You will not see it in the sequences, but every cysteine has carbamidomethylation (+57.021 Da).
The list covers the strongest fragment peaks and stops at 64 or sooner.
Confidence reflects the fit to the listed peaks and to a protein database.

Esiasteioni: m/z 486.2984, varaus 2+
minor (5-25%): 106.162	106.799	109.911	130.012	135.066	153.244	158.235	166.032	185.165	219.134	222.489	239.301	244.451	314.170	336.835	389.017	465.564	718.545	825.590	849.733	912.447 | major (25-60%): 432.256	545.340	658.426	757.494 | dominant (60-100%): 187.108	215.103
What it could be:
1) DVVILGRSL: very strong
Elemental formula: C43H78N12O13
Calculated monoisotopic mass: 970.5811 Da
Precursor mass error: +1.1 ppm
Cleavages seen: 5 of 8
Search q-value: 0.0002
Source protein: Protein O-GlcNAcase (Oga, Q9EQQ9)
Measured neutral mass: 970.582 Da
Annotation: 187.108: a2, 215.103: b2, 219.134: y2, 314.170: b3, 432.256: y4, 545.340: y5, 658.426: y6, 757.494: y7

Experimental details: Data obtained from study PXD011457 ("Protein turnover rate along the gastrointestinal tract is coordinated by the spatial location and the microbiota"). This sample is of Mus musculus origin. Recorded for this sample: fraction: SAX fraction pH 11. Proteins were cut into peptides with trypsin. Spectra were acquired by HCD fragmentation.